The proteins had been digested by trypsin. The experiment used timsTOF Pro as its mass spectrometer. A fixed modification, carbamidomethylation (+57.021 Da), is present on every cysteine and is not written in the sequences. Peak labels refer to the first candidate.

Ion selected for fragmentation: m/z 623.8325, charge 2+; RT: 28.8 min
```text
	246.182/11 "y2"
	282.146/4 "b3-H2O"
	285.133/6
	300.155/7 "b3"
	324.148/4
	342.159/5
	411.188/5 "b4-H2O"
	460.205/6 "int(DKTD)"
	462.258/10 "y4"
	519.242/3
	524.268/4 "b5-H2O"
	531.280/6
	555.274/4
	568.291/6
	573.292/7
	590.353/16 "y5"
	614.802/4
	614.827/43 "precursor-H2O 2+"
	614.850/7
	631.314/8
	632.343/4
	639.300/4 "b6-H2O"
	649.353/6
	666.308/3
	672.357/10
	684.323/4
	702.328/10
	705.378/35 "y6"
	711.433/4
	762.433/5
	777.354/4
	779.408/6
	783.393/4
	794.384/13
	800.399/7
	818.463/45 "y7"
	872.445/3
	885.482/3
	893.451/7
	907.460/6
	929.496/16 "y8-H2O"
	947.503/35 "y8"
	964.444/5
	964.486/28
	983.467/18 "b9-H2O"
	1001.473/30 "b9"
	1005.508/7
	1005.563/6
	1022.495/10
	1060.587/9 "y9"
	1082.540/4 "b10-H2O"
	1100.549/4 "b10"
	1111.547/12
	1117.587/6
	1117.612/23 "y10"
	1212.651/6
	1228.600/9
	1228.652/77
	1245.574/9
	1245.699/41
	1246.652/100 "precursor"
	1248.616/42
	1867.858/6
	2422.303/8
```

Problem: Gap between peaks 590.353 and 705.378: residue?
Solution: The gap comes to 115.025. The residue that fits is aspartate (D), residue mass 115.027.

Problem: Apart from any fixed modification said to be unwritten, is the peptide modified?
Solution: No, none to report.

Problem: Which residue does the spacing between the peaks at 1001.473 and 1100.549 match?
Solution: The distance between the peaks is 99.076, which fits the residue mass of valine (V), 99.068.

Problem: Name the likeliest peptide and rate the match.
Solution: EGLELDKTDVK
Confidence in the match: secure
Probably mixed in: HFGLYGAAEAGR (2+), giving b2 = 285.133, b3 = 342.159, y7 = 631.314, y8 = 794.384, y9 = 907.460, y10 = 964.486, y11 = 1111.547